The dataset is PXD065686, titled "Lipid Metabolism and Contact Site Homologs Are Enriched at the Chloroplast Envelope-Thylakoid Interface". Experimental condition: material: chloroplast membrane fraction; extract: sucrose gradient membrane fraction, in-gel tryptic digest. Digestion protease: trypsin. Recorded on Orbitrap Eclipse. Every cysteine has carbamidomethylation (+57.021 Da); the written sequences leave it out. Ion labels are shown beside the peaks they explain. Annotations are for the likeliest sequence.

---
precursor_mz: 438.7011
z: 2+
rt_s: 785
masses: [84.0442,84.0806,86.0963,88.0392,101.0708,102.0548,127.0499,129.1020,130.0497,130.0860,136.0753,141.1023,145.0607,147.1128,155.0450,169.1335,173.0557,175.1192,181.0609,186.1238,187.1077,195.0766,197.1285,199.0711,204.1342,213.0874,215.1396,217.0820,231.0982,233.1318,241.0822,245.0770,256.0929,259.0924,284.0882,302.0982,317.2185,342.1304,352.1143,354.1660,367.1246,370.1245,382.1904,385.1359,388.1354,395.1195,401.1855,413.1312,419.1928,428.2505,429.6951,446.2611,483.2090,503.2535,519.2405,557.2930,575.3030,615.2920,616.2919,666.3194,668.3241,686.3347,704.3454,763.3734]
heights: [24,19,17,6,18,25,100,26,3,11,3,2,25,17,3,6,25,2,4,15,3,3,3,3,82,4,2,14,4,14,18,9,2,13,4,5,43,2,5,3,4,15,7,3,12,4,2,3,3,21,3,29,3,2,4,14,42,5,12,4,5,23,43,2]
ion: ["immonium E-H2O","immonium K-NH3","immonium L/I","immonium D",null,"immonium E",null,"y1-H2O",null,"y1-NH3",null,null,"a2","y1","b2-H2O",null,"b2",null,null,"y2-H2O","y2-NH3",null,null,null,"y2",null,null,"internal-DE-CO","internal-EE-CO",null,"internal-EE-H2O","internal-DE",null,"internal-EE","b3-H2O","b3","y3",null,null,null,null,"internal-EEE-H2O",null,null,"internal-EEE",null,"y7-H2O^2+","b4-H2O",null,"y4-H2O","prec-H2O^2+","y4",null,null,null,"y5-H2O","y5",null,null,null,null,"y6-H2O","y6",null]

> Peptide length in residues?
Length: 8 residues.

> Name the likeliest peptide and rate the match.
GDEEELGK, 99%

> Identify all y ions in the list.
y1, y2, y3, y4, y5 and y6.

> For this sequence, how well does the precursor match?
Referenced to the computed m/z of 438.7009, the error is +0.5 ppm.